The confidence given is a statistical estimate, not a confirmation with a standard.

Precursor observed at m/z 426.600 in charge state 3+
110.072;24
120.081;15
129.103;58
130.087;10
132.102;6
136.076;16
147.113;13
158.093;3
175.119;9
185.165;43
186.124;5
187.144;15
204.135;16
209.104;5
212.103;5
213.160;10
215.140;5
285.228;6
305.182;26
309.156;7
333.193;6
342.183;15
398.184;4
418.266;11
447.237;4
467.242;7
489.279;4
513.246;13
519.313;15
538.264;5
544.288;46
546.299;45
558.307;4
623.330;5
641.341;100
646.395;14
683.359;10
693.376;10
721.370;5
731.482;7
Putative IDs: {"IKKEFLTLTGK": "99%"}
Formula: C60H104N14O16
Monoisotopic mass: 1276.7755 Da
Backbone bonds with an ion: 6 of 10
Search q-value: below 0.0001
Protein match: Annexin (G4VI63)
Organism: Schistosoma mansoni
Residues the ladder does not order: I1-F5
Annotation:
- y(1), 147.113
- y(2), 204.135
- y(3), 305.182
- y(4), 418.266
- y(5), 519.313
- b(5), 646.395
- y(1)-H2O, 129.103
- y(1)-NH3, 130.087
- y(2)-H2O, 186.124
- imm F, 120.081

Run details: Origin (species): Schistosoma mansoni. Proteolysis was carried out with trypsin.